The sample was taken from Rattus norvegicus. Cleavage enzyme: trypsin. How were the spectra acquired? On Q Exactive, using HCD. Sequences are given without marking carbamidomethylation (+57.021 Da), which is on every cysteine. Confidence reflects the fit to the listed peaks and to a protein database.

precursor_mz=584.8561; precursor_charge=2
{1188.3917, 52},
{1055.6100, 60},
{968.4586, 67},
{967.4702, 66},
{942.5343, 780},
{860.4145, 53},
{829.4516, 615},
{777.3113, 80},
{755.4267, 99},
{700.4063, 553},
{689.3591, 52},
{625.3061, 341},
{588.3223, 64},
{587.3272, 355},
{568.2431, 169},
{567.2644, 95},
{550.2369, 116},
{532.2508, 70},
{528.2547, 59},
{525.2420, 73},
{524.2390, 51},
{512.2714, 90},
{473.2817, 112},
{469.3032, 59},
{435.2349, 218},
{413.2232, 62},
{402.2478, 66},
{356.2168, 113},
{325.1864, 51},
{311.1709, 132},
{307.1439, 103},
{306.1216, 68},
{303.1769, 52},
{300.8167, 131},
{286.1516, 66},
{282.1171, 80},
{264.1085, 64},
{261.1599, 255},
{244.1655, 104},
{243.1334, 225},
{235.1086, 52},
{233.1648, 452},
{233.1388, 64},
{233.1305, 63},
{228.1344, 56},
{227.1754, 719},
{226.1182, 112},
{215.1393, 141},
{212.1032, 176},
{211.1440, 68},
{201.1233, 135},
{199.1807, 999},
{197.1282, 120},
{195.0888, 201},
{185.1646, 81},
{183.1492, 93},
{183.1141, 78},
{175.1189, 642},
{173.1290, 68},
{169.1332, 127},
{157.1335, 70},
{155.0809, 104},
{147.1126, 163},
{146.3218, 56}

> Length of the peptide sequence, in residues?
Residues: 10.

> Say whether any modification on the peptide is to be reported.
No, none to report.

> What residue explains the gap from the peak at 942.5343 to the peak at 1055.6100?
The distance between the peaks is 113.0757, which fits the residue mass of leucine or isoleucine (L/I), 113.0841.

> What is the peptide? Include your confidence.
  LLLELNAVQR, probability 0.99

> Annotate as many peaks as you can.
ion	m/z
y1	175.12
a2	199.18
int(LE-CO)	215.14
b2	227.18
int(LN)	228.13
int(LE)	243.13
y2-NH3	286.15
y2	303.18
int(LLE)	356.22
y3	402.25
b4	469.30
y4	473.28
y5	587.33
y6	700.41
y7	829.45
y8	942.53
y9	1055.61